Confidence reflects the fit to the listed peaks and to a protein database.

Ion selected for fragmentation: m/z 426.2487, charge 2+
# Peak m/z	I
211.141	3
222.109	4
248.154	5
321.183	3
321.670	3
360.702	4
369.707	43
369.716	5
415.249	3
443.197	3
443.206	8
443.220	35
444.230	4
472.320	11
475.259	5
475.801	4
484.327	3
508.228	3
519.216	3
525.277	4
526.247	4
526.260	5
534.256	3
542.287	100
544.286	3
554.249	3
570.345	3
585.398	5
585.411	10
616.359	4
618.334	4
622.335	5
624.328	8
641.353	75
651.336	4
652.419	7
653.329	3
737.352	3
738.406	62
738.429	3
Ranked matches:
* IPVVHMR | 95%
PTMs: none | Elemental formula: C38H66N12O8S | Monoisotopic mass: 850.4847 Da | Precursor mass error: -2.2 ppm | Protein match: DUF11 domain-containing protein (NEF87_004105, A0ABY6HWE5) | Organism: Candidatus Lokiarchaeum
Marked peaks: 443.220 y3, 542.287 y4, 641.353 y5, 321.183 y5++, 738.406 y6, 369.707 y6++, 211.141 b2, 624.328 y5-NH3

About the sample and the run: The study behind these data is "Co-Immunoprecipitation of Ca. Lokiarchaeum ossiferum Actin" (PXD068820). Biological source: Candidatus Lokiarchaeum ossiferum. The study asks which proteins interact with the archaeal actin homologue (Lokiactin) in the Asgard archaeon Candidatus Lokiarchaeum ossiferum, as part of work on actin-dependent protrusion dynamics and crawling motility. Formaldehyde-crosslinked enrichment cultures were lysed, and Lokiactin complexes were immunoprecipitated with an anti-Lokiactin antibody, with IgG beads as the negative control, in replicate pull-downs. Recorded for this sample: material: formaldehyde-crosslinked cell lysate; treatment: IgG beads (control); extract: immunoprecipitation, on-bead digest. Protease: trypsin. Which instrument? timsTOF HT.